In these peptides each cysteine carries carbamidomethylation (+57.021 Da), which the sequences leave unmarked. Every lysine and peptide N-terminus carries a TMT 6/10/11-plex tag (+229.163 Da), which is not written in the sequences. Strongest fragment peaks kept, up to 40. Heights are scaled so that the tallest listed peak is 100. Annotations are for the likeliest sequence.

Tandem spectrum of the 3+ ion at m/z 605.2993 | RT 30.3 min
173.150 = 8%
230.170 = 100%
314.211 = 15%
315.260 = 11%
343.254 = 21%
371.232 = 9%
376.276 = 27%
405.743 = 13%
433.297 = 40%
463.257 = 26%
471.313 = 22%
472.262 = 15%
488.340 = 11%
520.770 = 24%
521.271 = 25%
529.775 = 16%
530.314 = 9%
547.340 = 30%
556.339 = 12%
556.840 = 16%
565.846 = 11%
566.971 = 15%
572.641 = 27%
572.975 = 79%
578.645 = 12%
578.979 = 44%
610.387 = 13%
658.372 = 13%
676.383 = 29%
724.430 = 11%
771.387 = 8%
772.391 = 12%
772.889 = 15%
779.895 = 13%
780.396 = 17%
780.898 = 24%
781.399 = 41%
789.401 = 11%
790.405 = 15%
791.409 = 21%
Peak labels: 376.276 y1 +K, 433.297 y2 +G, 547.340 y3 +N, 676.383 y4 +E, 791.409 y5 +D, 343.254 b1 +L, 471.313 b2 +Q, 314.211 b3^2 +R, 371.232 b4^2 +N, 530.314 y3-17, 658.372 y4-18, 610.387 b3-17, 724.430 b4-17, 405.743 b5-98^2, 463.257 b6-98^2, 520.770 b7-98^2, 315.260 a1, 572.641 precursor-98^3, 230.170 cleaved tag, 521.271 b7-98^2 M+1
First choice: LQRNS[Phospho]DDENGK
ID confidence: confident
Next best: -
Molecular formula: C65[13C]8H123N20[15N]2O29P
Theoretical neutral mass: 1812.8773 Da
Bonds covered: 9 of 10
Source protein: S-adenosylmethionine decarboxylase/ornithine decarboxylase (PF3D7_1033100, Q8IJ77)
Location: 792-802
Protein's organism: Plasmodium falciparum
Stretches of unproven order: S5-D6

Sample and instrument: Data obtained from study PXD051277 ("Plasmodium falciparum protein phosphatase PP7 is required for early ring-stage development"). The biological material was derived from Plasmodium falciparum 3D7. The study examines the role of the calcium-dependent phosphatase PP7 in asexual blood-stage Plasmodium falciparum using a rapamycin-inducible DiCre gene disruption line. Schizonts from vehicle (DMSO) and rapamycin-treated PP7-HA:loxP parasites (five replicates each) were pooled into one TMT10plex set for phosphoproteomics, so each run mixes both conditions. Experimental condition: strain: 3D7 DiCre PP7-HA:loxP; material: schizonts (saponin-lysed parasite pellet); medium: RPMI 1640 with Albumax II in human erythrocytes; extract: SMOAC phosphopeptide enrichment, basic reversed-phase fractionation; tmt channels: vehicle (DMSO) vs rapamycin-induced PP7 disruption, 5 each; fraction: fraction 4. Digested with trypsin. Fragmentation was carried out by HCD, with Orbitrap Eclipse as the instrument.